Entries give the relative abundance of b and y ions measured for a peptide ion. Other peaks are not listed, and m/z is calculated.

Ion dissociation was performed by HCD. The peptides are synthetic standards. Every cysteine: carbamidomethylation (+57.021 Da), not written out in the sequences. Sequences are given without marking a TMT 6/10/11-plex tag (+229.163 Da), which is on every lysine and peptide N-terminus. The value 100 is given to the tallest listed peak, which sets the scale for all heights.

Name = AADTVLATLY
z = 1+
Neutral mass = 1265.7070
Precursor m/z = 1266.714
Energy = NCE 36
Ion m/z	relative abundance	ion
972.556	6	b8
871.509	29	b7
800.472	55	b6
687.387	84	b5
588.319	98	b4
487.271	100	b3
372.244	13	b2
301.207	19	b1

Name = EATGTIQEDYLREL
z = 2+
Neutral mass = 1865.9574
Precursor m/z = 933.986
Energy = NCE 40
Ion m/z	relative abundance	ion
1174.579	26	b9
1065.521	12	y8
937.463	10	y7
930.509	17	b7
808.420	20	y6
802.451	35	b6
693.393	100	y5
689.367	69	b5
588.319	22	b4
531.298	22	b3
530.330	14	y4
430.250	36	b2
417.246	15	y3
359.213	79	b1
132.102	5	y1

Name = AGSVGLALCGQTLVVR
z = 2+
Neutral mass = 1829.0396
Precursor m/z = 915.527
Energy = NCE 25
Ion m/z	relative abundance	ion
1655.935	25	b15
1529.847	40	y15
1472.825	14	y14
1457.798	14	b13
1385.793	21	y13
1344.714	7	b12
1286.725	81	y12
1243.667	10	b11
1229.703	16	y11
1116.619	67	y10
1115.608	11	b10
1058.587	24	b9
1045.582	43	y9
932.498	52	y8
898.556	70	b8
785.472	74	b7
772.468	38	y7
715.446	31	y6
714.435	86	b6
601.351	41	b5
587.388	8	y5
544.329	100	b4
486.340	13	y4
445.261	60	b3
373.256	14	y3
358.229	27	b2
301.207	70	b1
274.187	20	y2
175.119	94	y1

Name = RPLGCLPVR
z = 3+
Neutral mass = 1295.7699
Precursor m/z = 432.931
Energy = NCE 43
Ion m/z	relative abundance	ion
911.513	17	y8
814.460	11	y7
813.460	6	b5
701.376	22	y6
653.430	7	b4
644.355	8	y5
596.408	1	b3
512.302	1	b7^2
484.324	14	y4
483.324	1	b2
463.776	5	b6^2
407.734	22	y7^2
407.234	60	b5^2
386.271	9	b1
371.240	58	y3
327.218	17	b4^2
298.708	3	b3^2
274.187	14	y2
242.166	2	b2^2
193.639	7	b1^2
186.124	5	y3^2
175.119	100	y1

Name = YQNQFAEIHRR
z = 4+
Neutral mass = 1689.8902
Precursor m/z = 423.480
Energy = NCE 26
Ion m/z	relative abundance	ion
763.394	5	b4
635.335	11	b3
585.810	6	y9^2
528.789	13	y8^2
521.292	30	b2
464.759	77	y7^2
393.234	31	b1
391.225	100	y6^2
355.706	29	y5^2
310.175	1	y7^3
291.185	9	y4^2
234.643	1	y3^2
175.119	6	y1